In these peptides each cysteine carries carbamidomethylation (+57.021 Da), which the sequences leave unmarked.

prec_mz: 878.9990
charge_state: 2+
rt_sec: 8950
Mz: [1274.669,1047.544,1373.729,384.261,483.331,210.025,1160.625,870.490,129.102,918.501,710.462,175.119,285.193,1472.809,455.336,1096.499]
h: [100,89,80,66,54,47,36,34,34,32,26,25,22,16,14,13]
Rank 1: KGVVVNIESTVQSIQR
Match confidence: very likely, 90%
PTMs: none | Elemental formula: C75H133N23O25 | Share of listed intensity explained: 86% | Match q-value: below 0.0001 | Protein match: Cell division protein FtsA (ftsA, Q88N72) | Protein positions: 48-63 | Measured neutral mass: 1755.983 Da
Labelled peaks: 1274.669 y11 | 1047.544 y9 | 1373.729 y12 | 384.261 b4 | 483.331 b5 | 1160.625 y10 | 870.490 p-NH3^2 | 918.501 y8 | 710.462 b7 | 175.119 y1 | 285.193 b3 | 1472.809 y13 | 455.336 a5

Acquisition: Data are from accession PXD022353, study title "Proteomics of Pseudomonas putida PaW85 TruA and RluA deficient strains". Sample organism: Pseudomonas putida KT2440. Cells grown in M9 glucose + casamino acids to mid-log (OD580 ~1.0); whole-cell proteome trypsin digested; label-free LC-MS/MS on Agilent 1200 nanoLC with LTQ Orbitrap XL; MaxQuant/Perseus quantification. Recorded for this sample: strain: PaW85 (KT2440 isogenic); material: whole cells; genotype: wild type; medium: M9 glucose + casamino acids; time: mid-log phase. Digestion of the proteins employed trypsin. Analysis was carried out on LTQ Orbitrap XL.